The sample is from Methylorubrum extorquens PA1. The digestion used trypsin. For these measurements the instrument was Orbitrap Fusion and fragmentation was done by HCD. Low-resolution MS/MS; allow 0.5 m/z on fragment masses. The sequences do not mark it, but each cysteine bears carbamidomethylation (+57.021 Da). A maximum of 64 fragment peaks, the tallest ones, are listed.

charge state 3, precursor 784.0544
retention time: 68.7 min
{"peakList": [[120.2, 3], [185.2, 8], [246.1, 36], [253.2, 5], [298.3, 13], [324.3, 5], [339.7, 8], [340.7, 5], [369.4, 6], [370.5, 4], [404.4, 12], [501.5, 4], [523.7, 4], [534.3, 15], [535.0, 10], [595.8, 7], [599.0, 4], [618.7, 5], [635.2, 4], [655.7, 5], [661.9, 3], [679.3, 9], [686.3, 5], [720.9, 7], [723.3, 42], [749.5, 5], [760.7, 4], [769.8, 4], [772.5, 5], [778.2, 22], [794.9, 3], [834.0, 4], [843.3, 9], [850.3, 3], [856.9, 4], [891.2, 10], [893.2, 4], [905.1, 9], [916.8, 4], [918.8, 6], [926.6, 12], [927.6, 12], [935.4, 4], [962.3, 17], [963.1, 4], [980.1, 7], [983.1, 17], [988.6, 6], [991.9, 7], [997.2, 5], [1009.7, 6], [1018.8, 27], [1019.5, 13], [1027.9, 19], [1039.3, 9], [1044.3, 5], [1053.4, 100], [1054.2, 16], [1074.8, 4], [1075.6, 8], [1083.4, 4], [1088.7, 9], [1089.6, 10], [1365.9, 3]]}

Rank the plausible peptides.
ALLAIANDESREMEERFEAR
Confidence: near certain, 99%
Could also be: -

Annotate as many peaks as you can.
Imm-F (120.2) | b2 (185.2) | y2 (246.1) | b3 (298.3) | y5^2+ (339.7) | b4 (369.4) | y6^2+ (404.4) | y8^2+ (534.3) | y9^2+ (599.0) | b14^2+ (772.5) | parent-H2O^3+ (778.2) | b17^2+ (988.6) | b18^2+ (1053.4) | y18^2+ (1083.4) | b19^2+ (1088.7)

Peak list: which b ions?
b2, b3, b4, b14, b17, b18 and b19.

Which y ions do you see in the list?
y2, y5, y6, y8, y9 and y18.

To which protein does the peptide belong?
Small ribosomal subunit protein uS14 (rpsN, A9W4S7), residues 26 to 45.

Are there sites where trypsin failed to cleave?
2 in total, after R11 and R16.